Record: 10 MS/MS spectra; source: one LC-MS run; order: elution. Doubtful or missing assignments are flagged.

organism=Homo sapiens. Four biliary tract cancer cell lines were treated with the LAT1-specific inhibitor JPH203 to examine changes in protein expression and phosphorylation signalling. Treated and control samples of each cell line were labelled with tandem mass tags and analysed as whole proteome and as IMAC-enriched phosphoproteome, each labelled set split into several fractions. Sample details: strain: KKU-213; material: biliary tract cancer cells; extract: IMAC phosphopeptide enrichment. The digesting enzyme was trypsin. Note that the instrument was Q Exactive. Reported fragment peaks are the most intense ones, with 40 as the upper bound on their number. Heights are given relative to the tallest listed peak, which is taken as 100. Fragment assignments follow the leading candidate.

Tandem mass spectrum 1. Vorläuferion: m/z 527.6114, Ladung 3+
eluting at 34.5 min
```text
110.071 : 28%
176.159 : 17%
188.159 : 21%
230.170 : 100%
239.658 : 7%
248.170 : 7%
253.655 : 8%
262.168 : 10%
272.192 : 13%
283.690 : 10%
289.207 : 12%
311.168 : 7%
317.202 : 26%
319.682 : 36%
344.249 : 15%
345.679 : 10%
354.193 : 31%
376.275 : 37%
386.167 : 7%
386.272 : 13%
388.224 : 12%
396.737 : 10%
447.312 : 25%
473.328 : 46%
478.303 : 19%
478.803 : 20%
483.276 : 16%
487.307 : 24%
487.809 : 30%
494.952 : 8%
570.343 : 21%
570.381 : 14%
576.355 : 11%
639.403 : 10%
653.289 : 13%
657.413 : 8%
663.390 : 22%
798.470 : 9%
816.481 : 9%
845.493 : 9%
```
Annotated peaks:
- y1, 376.28
- y2, 473.33
- b1, 386.27
- b3, 663.39
- y4-H3PO4, 657.41
- parent-H3PO4 3+, 494.95
- tag ion, 230.17
Assignment: (+229.16)-RYNYTT(+79.97)PK(+229.16) - moderate, 65%; else (+229.16)-RYNYT(+79.97)TPK(+229.16) - very weak, 10%; else (+229.16)-RYNY(+79.97)TTPK(+229.16) - very weak, 10%
Too few site-determining ions to place the modification firmly.

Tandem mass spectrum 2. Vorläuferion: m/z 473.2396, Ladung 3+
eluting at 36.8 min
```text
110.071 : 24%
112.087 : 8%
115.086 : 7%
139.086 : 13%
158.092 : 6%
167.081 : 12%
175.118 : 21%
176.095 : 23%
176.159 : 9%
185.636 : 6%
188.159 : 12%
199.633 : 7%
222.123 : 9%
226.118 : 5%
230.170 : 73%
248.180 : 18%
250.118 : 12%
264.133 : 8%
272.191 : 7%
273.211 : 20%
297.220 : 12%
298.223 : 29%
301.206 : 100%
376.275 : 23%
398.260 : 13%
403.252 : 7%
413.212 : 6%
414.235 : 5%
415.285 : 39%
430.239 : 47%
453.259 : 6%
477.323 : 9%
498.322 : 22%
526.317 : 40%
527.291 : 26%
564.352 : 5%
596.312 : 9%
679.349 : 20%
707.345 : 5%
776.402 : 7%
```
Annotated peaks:
- y1, 175.12
- y4, 430.24
- y5, 527.29
- b1, 301.21
- b2, 398.26
- b3, 526.32
- y1-NH3, 158.09
- y4-NH3, 413.21
- y6-H3PO4, 596.31
- a1, 273.21
- a3, 498.32
- internal PQ, 226.12
- immonium R-NH3, 112.09
- tag ion, 230.17
Assignment: (+229.16)-APQPTS(+79.97)PPASR - strong, 95%
Calculated monoisotopic mass: 1416.6965 Da
Taxon: Homo sapiens
Residues the ladder does not order: P4-S6, P8-S10

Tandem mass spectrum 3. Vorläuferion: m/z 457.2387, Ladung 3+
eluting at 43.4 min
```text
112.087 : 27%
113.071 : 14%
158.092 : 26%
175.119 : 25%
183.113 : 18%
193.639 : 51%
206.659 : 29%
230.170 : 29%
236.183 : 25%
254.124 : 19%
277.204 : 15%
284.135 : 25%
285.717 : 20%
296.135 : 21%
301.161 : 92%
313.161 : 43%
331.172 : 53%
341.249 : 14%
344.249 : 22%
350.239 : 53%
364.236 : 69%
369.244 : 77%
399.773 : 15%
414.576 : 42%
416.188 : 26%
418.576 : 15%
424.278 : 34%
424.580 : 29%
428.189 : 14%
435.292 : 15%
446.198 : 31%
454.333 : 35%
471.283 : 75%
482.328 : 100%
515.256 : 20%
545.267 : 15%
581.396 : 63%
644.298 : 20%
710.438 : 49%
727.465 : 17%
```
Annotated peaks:
- y1, 175.12
- b1 2+, 193.64
- b4, 727.47
- b4 2+, 364.24
- b6 2+, 471.28
- y1-NH3, 158.09
- y3-H3PO4, 331.17
- y4-H3PO4, 446.20
- y5-H3PO4, 545.27
- b2-NH3, 482.33
- b3-NH3, 581.40
- b4-NH3, 710.44
- parent-H3PO4 3+, 424.58
- immonium R-NH3, 112.09
- tag ion, 230.17
Assignment: (+229.16)-RLVEVDSS(+79.97)R - moderate, 75%; else (+229.16)-RLVEVDS(+79.97)SR - very weak, 25%
Too few site-determining ions to place the modification firmly.
Taxon: Homo sapiens

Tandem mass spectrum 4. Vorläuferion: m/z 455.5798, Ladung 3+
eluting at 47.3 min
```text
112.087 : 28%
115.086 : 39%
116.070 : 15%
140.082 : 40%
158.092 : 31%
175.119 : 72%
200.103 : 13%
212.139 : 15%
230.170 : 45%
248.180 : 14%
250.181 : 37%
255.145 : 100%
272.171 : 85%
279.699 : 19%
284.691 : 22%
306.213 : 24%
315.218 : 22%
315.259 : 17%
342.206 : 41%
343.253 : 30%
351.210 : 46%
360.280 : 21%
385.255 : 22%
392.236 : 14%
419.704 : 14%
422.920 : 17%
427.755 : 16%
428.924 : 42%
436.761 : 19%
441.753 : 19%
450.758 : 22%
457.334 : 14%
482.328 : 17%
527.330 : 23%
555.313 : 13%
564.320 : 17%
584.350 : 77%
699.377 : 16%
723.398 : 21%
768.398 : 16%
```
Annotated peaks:
- y1, 175.12
- y2, 272.17
- y3, 385.26
- y5, 527.33
- y6, 584.35
- y7, 699.38
- b1, 343.25
- b2 2+, 250.18
- b5 2+, 419.70
- y1-NH3, 158.09
- y2-NH3, 255.15
- y8-H3PO4, 768.40
- b2-NH3, 482.33
- b3-H3PO4 2+, 284.69
- b4-H3PO4 2+, 342.21
- b7-H3PO4 2+, 441.75
- a1, 315.26
- parent-H3PO4 3+, 422.92
- internal GAA, 200.10
- immonium R-NH3, 112.09
- tag ion, 230.17
Assignment: (+229.16)-LRS(+79.97)DGAAIPR - very strong, 99%
Calculated monoisotopic mass: 1363.7176 Da
Taxon: Homo sapiens
Residues the ladder does not order: none

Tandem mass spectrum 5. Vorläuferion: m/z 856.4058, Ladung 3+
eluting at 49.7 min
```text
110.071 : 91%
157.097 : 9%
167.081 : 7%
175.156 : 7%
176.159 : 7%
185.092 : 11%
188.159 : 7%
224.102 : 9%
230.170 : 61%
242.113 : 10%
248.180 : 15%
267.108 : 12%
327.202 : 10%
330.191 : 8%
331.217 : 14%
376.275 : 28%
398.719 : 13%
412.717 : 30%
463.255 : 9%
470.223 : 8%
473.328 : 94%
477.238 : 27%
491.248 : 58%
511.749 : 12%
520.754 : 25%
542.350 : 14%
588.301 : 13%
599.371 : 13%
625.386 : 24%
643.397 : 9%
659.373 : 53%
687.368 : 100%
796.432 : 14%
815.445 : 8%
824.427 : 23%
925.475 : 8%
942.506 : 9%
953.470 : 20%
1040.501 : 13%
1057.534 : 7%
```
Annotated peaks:
- y1, 376.28
- y2, 473.33
- b1, 331.22
- b2, 491.25
- b3, 588.30
- b4, 687.37
- b5, 824.43
- b5 2+, 412.72
- b6, 953.47
- b6 2+, 477.24
- b7, 1040.50
- b7 2+, 520.75
- y3-H3PO4, 542.35
- y4-H3PO4, 643.40
- y6-H2O 2+, 470.22
- b7-H2O 2+, 511.75
- a2, 463.26
- a4, 659.37
- a5, 796.43
- a6, 925.48
- internal SP-CO, 157.10
- internal SP-H2O, 167.08
- internal SP, 185.09
- internal PSG-H2O, 224.10
- internal PSG, 242.11
- internal HE, 267.11
- immonium H, 110.07
- tag ion, 230.17
Assignment: (+229.16)-TC(+57.02)PVHESPSGIDTSETS(+79.97)PK(+229.16) - strong, 95%
Calculated monoisotopic mass: 2566.2028 Da
Taxon: Homo sapiens
Residues the ladder does not order: P8-S17

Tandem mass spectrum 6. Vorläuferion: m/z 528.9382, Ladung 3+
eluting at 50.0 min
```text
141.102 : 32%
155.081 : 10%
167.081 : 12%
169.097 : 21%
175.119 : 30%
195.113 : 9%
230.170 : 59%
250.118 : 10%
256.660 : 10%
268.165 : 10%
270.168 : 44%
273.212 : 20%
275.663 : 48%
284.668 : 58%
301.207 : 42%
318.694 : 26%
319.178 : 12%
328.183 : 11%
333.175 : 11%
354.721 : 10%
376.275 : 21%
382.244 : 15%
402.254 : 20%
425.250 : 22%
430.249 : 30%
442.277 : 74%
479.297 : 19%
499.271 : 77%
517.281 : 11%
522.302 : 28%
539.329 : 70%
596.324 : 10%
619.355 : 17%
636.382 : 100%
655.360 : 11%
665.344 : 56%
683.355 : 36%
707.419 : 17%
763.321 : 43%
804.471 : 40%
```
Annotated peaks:
- y1, 175.12
- y4, 442.28
- y5, 539.33
- y5 2+, 270.17
- y6, 636.38
- y6 2+, 318.69
- y7, 707.42
- y8, 804.47
- b1, 301.21
- b2, 430.25
- y4-NH3, 425.25
- y5-NH3, 522.30
- y6-NH3, 619.36
- b3-H3PO4, 499.27
- b4-H3PO4, 596.32
- b5-H3PO4, 683.36
- b5-H2O, 763.32
- a1, 273.21
- a2, 402.25
- internal PA-CO, 141.10
- internal PG, 155.08
- internal PA, 169.10
- internal PP, 195.11
- internal PGL, 268.17
- tag ion, 230.17
Assignment: (+229.16)-AES(+79.97)PSPAPPPGLR - moderate, 75%; else (+229.16)-AESPS(+79.97)PAPPPGLR - very weak, 20%
Too few site-determining ions to place the modification firmly.
Taxon: Homo sapiens

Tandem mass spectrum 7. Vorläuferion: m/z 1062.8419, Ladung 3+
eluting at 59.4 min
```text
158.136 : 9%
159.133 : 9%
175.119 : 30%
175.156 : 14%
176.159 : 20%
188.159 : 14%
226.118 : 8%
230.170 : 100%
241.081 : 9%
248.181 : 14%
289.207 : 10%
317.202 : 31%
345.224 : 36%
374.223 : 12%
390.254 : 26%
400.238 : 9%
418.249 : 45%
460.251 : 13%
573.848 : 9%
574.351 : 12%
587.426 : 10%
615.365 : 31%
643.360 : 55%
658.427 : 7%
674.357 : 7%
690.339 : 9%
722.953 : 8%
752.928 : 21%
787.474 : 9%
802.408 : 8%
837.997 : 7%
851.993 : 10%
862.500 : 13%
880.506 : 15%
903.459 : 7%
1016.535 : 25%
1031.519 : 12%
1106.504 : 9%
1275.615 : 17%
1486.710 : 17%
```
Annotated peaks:
- y1, 175.12
- y3, 345.22
- y4, 460.25
- y6, 690.34
- y9, 1016.54
- y12, 1275.62
- y14, 1486.71
- b1, 317.20
- b2, 418.25
- b4, 643.36
- b2-H2O, 400.24
- a1, 289.21
- a2, 390.25
- a4, 615.37
- internal PQ, 226.12
- tag ion, 230.17
Assignment: (+229.16)-STPQPPS(+79.97)GK(+229.16)TT(+79.97)PNSGDVQVTEDAVR - weak, 50%; else (+229.16)-STPQPPSGK(+229.16)T(+79.97)T(+79.97)PNSGDVQVTEDAVR - very weak, 30%; else (+229.16)-STPQPPS(+79.97)GK(+229.16)T(+79.97)TPNSGDVQVTEDAVR - very weak, 10%
Too few site-determining ions to place the modification firmly.
Taxon: Homo sapiens

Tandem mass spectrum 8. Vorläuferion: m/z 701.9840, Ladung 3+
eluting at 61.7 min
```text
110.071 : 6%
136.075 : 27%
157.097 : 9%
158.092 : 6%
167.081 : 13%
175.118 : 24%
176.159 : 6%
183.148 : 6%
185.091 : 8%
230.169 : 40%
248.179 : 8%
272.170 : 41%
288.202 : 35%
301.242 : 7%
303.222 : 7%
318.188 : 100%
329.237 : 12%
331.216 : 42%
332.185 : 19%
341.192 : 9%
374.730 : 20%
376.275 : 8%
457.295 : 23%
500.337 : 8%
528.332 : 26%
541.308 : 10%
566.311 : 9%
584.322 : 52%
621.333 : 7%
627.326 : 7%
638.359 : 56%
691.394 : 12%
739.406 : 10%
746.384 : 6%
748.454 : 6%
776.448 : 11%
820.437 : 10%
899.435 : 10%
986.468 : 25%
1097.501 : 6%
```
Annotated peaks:
- y1, 175.12
- y2, 272.17
- b1, 331.22
- y1-NH3, 158.09
- y3-H3PO4, 341.19
- y5-H3PO4, 541.31
- y6-H3PO4, 638.36
- y7-H3PO4, 739.41
- y8-H3PO4, 899.44
- y9-H3PO4, 986.47
- b4-H3PO4, 584.32
- a1, 303.22
- tag ion, 230.17
Assignment: (+229.16)-TPSS(+79.97)PLQSC(+57.02)TPSLS(+79.97)PR - moderate, 70%; else (+229.16)-TPS(+79.97)SPLQSC(+57.02)TPSLS(+79.97)PR - very weak, 20%; else (+229.16)-TPSS(+79.97)PLQSC(+57.02)TPS(+79.97)LSPR - very weak, 10%
Too few site-determining ions to place the modification firmly.
Taxon: Homo sapiens

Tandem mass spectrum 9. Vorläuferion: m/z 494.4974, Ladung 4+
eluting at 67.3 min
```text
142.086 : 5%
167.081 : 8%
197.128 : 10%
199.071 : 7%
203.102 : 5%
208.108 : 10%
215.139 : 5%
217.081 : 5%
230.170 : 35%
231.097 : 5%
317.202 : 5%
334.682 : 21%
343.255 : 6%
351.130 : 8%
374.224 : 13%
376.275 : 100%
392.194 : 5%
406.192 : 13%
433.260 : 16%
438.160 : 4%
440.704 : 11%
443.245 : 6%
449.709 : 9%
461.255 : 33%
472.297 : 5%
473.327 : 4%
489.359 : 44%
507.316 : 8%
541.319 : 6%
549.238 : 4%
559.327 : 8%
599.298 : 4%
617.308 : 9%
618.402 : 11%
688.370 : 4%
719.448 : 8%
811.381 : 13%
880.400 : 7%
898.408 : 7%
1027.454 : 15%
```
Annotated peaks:
- y1, 376.28
- y2, 489.36
- y3, 618.40
- y4, 719.45
- b1, 317.20
- b2, 374.22
- b3, 461.26
- b3-H2O, 443.25
- b5-H3PO4, 617.31
- a3, 433.26
- internal IT-H2O, 197.13
- internal SE-H2O, 199.07
- internal TE-CO, 203.10
- internal IT, 215.14
- internal SE, 217.08
- internal TE, 231.10
- tag ion, 230.17
Assignment: (+229.16)-SGSSS(+79.97)PDSEITELK(+229.16) - moderate, 70%; else (+229.16)-SGSS(+79.97)SPDSEITELK(+229.16) - very weak, 20%; else (+229.16)-SGSSSPDS(+79.97)EITELK(+229.16) - very weak, 5%
Too few site-determining ions to place the modification firmly.
Taxon: Homo sapiens

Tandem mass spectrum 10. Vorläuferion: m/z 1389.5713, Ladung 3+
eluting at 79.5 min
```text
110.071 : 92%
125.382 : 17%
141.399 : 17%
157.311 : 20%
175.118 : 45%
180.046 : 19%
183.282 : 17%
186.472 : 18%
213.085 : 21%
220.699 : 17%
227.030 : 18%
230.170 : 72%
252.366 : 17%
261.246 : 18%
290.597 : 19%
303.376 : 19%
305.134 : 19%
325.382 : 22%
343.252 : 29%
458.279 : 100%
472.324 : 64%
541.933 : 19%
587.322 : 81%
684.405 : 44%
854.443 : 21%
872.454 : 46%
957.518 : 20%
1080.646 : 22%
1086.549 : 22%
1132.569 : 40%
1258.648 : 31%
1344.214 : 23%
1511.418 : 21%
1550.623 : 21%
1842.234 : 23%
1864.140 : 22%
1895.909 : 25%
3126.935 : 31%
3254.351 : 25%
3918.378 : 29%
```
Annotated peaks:
- y1, 175.12
- y4, 472.32
- y6, 684.41
- y9, 957.52
- y10, 1086.55
- y12, 1258.65
- b1, 343.25
- b2, 458.28
- b3, 587.32
- b6, 872.45
- b8, 1132.57
- y28-H3PO4 2+, 1550.62
- b6-H2O, 854.44
- internal PD, 213.09
- immonium H, 110.07
- tag ion, 230.17
Assignment: (+229.16)-IDEPSTPYHS(+79.97)M(+15.99)MGDDEDAC(+57.02)SDTEATEAMAPDILAR - very weak, 30%; else (+229.16)-IDEPSTPYHS(+79.97)MM(+15.99)GDDEDAC(+57.02)SDTEATEAMAPDILAR - very weak, 25%; else (+229.16)-IDEPSTPYHSM(+15.99)MGDDEDAC(+57.02)S(+79.97)DTEATEAMAPDILAR - very weak, 20%; else (+229.16)-IDEPSTPYHSM(+15.99)MGDDEDAC(+57.02)SDT(+79.97)EATEAMAPDILAR - very weak, 15%
Too few site-determining ions to place the modification firmly.
Taxon: Homo sapiens